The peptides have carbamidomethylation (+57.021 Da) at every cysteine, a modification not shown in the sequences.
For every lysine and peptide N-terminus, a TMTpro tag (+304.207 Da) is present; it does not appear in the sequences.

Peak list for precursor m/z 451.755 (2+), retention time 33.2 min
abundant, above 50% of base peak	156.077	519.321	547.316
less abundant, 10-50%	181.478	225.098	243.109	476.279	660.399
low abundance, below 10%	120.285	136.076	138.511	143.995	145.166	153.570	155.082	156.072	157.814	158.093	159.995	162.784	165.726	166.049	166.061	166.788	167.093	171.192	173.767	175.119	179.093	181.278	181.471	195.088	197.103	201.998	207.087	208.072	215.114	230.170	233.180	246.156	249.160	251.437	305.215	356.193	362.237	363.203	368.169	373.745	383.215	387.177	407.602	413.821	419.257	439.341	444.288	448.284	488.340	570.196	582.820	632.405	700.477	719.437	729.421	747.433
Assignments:
mz,ion
156.077,y1 +H
243.109,y2 +S
356.193,y3 +I
362.237,b1 +G
419.257,b2 +G
476.279,b3 +G
547.316,b4 +A
660.399,b5 +I
747.433,b6 +S
225.098,y2-H2O
729.421,b6-H2O
448.284,a3
519.321,a4
632.405,a5
719.437,a6
305.215,tag ion
Candidate: GGGAISH
Reliability: 0.98
Explained intensity: 70%
Backbone bonds with an ion: 6 of 6
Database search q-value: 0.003
From protein: Epimerase family protein SDR39U1 (Sdr39u1, Q5M8N4)
Residues: 164-170
Species: Mus musculus
Precursor neutral mass: 901.495 Da
Termini: one end was not made by the enzyme
Order not fixed by the main ion series: none

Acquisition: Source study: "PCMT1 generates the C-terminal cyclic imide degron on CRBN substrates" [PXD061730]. Species listed for the study: Homo sapiens and Mus musculus. Protease for the digest: trypsin. The spectra come from Orbitrap Eclipse, and fragmentation was by HCD.